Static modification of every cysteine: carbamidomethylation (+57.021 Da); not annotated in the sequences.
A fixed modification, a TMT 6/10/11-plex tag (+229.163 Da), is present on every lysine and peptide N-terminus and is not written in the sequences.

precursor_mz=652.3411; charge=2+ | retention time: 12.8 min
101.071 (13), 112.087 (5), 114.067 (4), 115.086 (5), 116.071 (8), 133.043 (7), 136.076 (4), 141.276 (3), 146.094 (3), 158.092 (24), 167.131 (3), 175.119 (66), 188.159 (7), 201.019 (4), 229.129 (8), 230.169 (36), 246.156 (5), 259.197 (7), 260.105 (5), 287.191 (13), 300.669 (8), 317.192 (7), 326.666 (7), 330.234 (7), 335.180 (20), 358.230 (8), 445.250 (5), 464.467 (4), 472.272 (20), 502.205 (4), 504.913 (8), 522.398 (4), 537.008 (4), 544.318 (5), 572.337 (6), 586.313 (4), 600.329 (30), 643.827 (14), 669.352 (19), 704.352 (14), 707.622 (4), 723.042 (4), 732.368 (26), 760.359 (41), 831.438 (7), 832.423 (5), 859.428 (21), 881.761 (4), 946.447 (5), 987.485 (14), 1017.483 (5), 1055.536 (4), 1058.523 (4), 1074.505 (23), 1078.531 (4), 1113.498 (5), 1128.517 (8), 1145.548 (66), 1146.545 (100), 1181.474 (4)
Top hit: GANQCVQAAR
Probability: 0.99
Next best: nothing close
Modified residues: only the fixed ones
Formula: C49[13C]4H91N18[15N]O17S
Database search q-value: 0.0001
Order taken from the database: none
Peak annotations: 175.119 = y1 | 760.359 = b5 | 230.169 = whole tag | 600.329 = b4 | 732.368 = a5 | 158.092 = y1-NH3 | 859.428 = b6 | 472.272 = b3 | 704.352 = y6 | 643.827 = parent-NH3^2+ | 987.485 = b7 | 287.191 = b1 | 101.071 = immonium Q | 358.230 = b2 | 229.129 = y2-NH3 | 330.234 = a2 | 831.438 = a6 | 259.197 = a1 | 133.043 = immonium C(cam) | 317.192 = y3 | 572.337 = a4 | 544.318 = y5 | 445.250 = y4 | 946.447 = y8 | 260.105 = internal CV | 246.156 = y2 | 112.087 = immonium R-NH3 | 1017.483 = y9 | 1058.523 = b8 | 502.205 = internal NQCV

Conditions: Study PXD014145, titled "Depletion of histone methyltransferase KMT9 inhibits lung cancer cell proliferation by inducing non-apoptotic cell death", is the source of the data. The sample was taken from Homo sapiens. Recorded for this sample: strain: A549; material: cells; time: 3 days after transfection; medium: DMEM with 10% fetal calf serum; mixed conditions: siControl and siKMT9alpha knock-down, 4 replicates each. The peptides result from digestion with trypsin. Fragmentation: HCD; instrument: Q Exactive.